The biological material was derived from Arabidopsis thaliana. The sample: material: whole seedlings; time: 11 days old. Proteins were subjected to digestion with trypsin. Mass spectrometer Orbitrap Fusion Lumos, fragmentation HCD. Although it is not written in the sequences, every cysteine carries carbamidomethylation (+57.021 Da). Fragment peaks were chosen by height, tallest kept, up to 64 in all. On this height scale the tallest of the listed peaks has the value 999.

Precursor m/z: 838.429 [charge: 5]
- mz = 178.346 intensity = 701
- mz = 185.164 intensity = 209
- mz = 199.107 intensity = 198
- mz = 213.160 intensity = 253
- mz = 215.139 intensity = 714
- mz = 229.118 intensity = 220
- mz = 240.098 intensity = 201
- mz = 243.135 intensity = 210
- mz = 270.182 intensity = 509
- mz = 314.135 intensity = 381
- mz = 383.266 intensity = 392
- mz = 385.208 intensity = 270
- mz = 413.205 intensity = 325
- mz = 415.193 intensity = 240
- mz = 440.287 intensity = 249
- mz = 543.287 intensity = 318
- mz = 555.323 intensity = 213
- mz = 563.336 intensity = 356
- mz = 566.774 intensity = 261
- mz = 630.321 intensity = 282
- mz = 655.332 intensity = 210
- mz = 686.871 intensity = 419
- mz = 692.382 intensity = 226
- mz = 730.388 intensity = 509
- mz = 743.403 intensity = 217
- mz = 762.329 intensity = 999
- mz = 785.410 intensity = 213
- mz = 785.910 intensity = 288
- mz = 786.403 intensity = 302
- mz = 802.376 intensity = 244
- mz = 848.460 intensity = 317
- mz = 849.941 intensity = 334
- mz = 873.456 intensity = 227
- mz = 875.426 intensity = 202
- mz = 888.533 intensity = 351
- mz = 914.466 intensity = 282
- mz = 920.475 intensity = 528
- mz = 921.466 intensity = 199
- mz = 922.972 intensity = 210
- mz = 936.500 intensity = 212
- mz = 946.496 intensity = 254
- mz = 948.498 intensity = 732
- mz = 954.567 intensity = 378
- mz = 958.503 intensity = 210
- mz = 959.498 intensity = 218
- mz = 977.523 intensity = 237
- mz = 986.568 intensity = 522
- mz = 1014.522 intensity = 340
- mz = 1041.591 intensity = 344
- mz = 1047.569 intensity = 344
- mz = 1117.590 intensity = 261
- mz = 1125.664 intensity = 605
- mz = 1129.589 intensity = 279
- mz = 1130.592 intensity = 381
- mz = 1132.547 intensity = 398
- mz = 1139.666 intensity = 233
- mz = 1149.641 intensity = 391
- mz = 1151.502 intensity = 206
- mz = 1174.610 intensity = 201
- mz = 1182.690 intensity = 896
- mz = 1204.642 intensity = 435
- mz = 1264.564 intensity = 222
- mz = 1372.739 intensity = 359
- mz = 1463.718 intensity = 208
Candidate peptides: {"EIGFISADVGLDADKCNVLVNIEQQSPDIAQGVHGHLTK": "60%"}
Matched peaks:
- mz = 178.346 intensity = 701 ion = ?
- mz = 185.164 intensity = 209 ion = ?
- mz = 199.107 intensity = 198 ion = ?
- mz = 213.160 intensity = 253 ion = ?
- mz = 215.139 intensity = 714 ion = a2
- mz = 229.118 intensity = 220 ion = ?
- mz = 240.098 intensity = 201 ion = ?
- mz = 243.135 intensity = 210 ion = b2
- mz = 270.182 intensity = 509 ion = internal VGL
- mz = 314.135 intensity = 381 ion = ?
- mz = 383.266 intensity = 392 ion = ?
- mz = 385.208 intensity = 270 ion = internal DVGL
- mz = 413.205 intensity = 325 ion = internal SPDI
- mz = 415.193 intensity = 240 ion = ?
- mz = 440.287 intensity = 249 ion = internal LVNI
- mz = 543.287 intensity = 318 ion = ?
- mz = 555.323 intensity = 213 ion = y5
- mz = 563.336 intensity = 356 ion = ?
- mz = 566.774 intensity = 261 ion = ?
- mz = 630.321 intensity = 282 ion = ?
- mz = 655.332 intensity = 210 ion = ?
- mz = 686.871 intensity = 419 ion = y13^2+
- mz = 692.382 intensity = 226 ion = y6
- mz = 730.388 intensity = 509 ion = y14^2+
- mz = 743.403 intensity = 217 ion = ?
- mz = 762.329 intensity = 999 ion = ?
- mz = 785.410 intensity = 213 ion = y15-18^2+
- mz = 785.910 intensity = 288 ion = y15-17^2+
- mz = 786.403 intensity = 302 ion = ?
- mz = 802.376 intensity = 244 ion = ?
- mz = 848.460 intensity = 317 ion = y8
- mz = 849.941 intensity = 334 ion = y16-17^2+
- mz = 873.456 intensity = 227 ion = ?
- mz = 875.426 intensity = 202 ion = ?
- mz = 888.533 intensity = 351 ion = ?
- mz = 914.466 intensity = 282 ion = b9-18
- mz = 920.475 intensity = 528 ion = ?
- mz = 921.466 intensity = 199 ion = ?
- mz = 922.972 intensity = 210 ion = y17^2+
- mz = 936.500 intensity = 212 ion = ?
- mz = 946.496 intensity = 254 ion = ?
- mz = 948.498 intensity = 732 ion = ?
- mz = 954.567 intensity = 378 ion = ?
- mz = 958.503 intensity = 210 ion = y9-18
- mz = 959.498 intensity = 218 ion = y9-17
- mz = 977.523 intensity = 237 ion = ?
- mz = 986.568 intensity = 522 ion = ?
- mz = 1014.522 intensity = 340 ion = ?
- mz = 1041.591 intensity = 344 ion = ?
- mz = 1047.569 intensity = 344 ion = y10
- mz = 1117.590 intensity = 261 ion = ?
- mz = 1125.664 intensity = 605 ion = ?
- mz = 1129.589 intensity = 279 ion = ?
- mz = 1130.592 intensity = 381 ion = ?
- mz = 1132.547 intensity = 398 ion = ?
- mz = 1139.666 intensity = 233 ion = ?
- mz = 1149.641 intensity = 391 ion = ?
- mz = 1151.502 intensity = 206 ion = ?
- mz = 1174.610 intensity = 201 ion = ?
- mz = 1182.690 intensity = 896 ion = ?
- mz = 1204.642 intensity = 435 ion = ?
- mz = 1264.564 intensity = 222 ion = ?
- mz = 1372.739 intensity = 359 ion = y13
- mz = 1463.718 intensity = 208 ion = ?